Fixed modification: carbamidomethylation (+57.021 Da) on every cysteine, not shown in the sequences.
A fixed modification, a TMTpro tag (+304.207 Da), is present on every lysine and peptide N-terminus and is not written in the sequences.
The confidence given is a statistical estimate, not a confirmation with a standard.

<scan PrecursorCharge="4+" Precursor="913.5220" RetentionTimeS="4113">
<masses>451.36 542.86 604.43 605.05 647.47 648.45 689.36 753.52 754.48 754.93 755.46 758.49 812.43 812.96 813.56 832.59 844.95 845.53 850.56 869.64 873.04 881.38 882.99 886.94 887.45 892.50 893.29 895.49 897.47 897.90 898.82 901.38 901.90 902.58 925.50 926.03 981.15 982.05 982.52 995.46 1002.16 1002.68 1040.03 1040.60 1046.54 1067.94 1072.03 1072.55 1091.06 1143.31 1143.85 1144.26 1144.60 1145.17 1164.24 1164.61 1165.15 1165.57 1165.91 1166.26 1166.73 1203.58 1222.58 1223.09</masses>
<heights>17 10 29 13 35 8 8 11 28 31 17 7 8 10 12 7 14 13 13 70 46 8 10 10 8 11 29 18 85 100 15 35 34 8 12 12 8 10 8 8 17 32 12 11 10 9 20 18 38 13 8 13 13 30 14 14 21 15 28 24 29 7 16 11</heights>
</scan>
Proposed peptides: {"IKPHLM[Oxidation]SQELPEDWDKQPVK": "99%"}
Modified residues: oxidation on M6; Calculated mass: 3650.0648 Da; Mass error: -1.6 ppm; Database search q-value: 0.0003; Protein match: Protein disulfide-isomerase (P4HB, P07237); Residues: 351-370; Taxon: Homo sapiens
Explained peaks: y1 451.36, y3 647.47, y5++ 604.43, y7++ 754.93, y10++ 925.50, y11++ 982.05, y12++ 1046.54, b2 850.56, b4++ 542.86, b9++ 844.95, b10++ 901.38, b13++ 1072.03, b14++ 1165.15, b15++ 1222.58, y4-NH3 758.49, b2-H2O 832.59, y3 isotope 648.45

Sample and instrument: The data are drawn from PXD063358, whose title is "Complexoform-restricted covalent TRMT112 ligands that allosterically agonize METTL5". Source organism: Homo sapiens. Recorded for this sample: strain: Ramos; material: cells; extract: streptavidin enrichment of probe-labelled proteins (protein-directed ABPP); method: TMT multiplex, MS3, Orbitrap; multiplexed conditions: DMSO or competitors FWG-1A, FWG-1B, FWG-2A, FWG-2B (50 µM, 3 h) followed by alkyne probes FWG-3A, FWG-3B, FWG-4A, FWG-4B (10 µM, 1 h); fraction: 09. Peptides were produced with trypsin as the protease. Fragmentation type: CID. MS2 resolution: low (0.5 m/z tolerance).